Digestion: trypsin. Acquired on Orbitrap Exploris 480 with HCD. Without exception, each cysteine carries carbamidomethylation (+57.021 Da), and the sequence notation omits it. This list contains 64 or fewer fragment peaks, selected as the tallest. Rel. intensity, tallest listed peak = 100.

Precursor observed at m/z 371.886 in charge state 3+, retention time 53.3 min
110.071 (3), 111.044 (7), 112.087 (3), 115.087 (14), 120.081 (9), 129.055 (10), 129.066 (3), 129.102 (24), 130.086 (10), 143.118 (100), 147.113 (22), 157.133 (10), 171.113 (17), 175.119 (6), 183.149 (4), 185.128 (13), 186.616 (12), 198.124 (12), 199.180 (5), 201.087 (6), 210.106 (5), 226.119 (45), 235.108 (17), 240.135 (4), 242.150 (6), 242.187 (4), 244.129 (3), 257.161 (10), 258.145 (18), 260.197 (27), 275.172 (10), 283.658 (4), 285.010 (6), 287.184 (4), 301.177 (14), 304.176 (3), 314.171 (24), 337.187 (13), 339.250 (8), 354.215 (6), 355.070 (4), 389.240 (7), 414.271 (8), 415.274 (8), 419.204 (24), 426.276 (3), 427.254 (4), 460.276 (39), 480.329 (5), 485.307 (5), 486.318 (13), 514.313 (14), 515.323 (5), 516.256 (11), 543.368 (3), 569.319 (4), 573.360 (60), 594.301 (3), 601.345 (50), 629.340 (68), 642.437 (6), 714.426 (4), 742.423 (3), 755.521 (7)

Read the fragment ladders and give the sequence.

The precursor sits at m/z 371.886 with charge 3+, so the neutral mass is 1112.636 Da.

y series, C-terminal residue first, counted from water plus a proton (19.018):
y1 147.113: +128.095 = K
y2 275.172: +128.059 = Q
y4 485.307: +210.135 = a mass that would fit L/I + P
Last y -> MH+ (whole peptide): 628.34 = residues left unassigned

Start at 1.007 (a proton) and follow the b series from the N-terminus:
b? 419.204: +418.197 = residues left unassigned
b? 516.256: +97.052 = P
b? 629.340: +113.084 = L/I
b? 742.423: +113.083 = L/I
How far from the last b ion to MH+ minus water? 353.21 = residues left unassigned

Between the cleavages of b 742.423 and y 275.172, by the precursor mass: 97.06 = P

Putting the steps together: [418.197 Da]PLLPQK. This is not a full sequence. Mass does not tell L from I, so L stands for either.

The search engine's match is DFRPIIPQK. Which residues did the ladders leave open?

DFR accounts for the 418.197 gap (calc. 418.196).
The whole peptide comes to 1112.634 Da, against 1112.636 measured.

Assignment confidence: 99%
What each peak is: 629.340 b5+, 601.345 a5+, 129.102 y1-H2O+, 419.204 b3+, 147.113 y1+, 258.145 y2-NH3+, 235.108 a2+, 514.313 int(FRPI), 186.616 y3++, 516.256 b4+, 130.086 y1-NH3+, 275.172 y2+, 257.161 y2-H2O+, 120.081 immonium F, 354.215 y3-H2O+, 210.106 b3++, 485.307 y4+, 480.329 int(RPII), 714.426 a6+, 742.423 b6+, 426.276 y7++, 112.087 immonium R-NH3